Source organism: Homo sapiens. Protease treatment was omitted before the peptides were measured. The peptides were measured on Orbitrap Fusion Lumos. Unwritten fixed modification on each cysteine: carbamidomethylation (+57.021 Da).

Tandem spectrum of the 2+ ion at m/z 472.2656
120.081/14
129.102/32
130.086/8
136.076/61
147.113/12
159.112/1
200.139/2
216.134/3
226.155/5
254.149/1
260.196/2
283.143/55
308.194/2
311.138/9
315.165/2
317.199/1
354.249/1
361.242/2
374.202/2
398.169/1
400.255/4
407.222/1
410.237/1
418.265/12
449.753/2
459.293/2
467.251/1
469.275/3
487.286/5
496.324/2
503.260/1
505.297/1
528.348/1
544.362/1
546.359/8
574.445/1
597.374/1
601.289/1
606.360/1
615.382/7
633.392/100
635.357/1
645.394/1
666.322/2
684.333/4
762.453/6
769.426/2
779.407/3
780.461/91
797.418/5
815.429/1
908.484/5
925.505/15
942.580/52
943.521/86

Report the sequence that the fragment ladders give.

Neutral precursor mass: 942.517 Da, from m/z 472.2656 at charge 2+.

The y ions, taken from the C-terminus, build up from water plus a proton (19.018):
y1 147.113: +128.095 = K
y2 260.196: +113.083 = L/I
y3 361.242: +101.046 = T
y4 418.265: +57.023 = G
y5 546.359: +128.094 = K
y6 633.392: +87.033 = S
y7 780.461: +147.069 = F
The gap from the last y ion to the whole peptide (MH+) is 163.06, which corresponds to Y

The b ions, taken from the N-terminus, build up from a proton (1.007):
b2 311.138: +310.131 = possibly F + Y (order not shown)
b3 398.169: +87.031 = S
b ion 684.333: +286.164 = a gap, not read here
b ion 797.418: +113.085 = L/I
Step from the last b ion to MH+ less water: 128.10 = K

So the match is YFSKGTLK, and its mass works out to 942.517 Da. The masses do not tell L from I, so that choice is not read from the ladders.

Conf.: 99%
Matched peaks: {"immonium F": 120.081, "y1-H2O": 129.102, "y1-NH3": 130.086, "immonium Y": 136.076, "y1": 147.113, "int. SK": 216.134, "y2": 260.196, "a2": 283.143, "y6-H2O^2+": 308.194, "b2": 311.138, "y6^2+": 317.199, "y3": 361.242, "int. SKGT": 374.202, "b3": 398.169, "y4-H2O": 400.255, "y4": 418.265, "y5-H2O": 528.348, "y5": 546.359, "y6-H2O": 615.382, "y6": 633.392, "b6-H2O": 666.322, "b6": 684.333, "y7-H2O": 762.453, "a7": 769.426, "b7-H2O": 779.407, "y7": 780.461, "b7": 797.418, "parent": 943.521}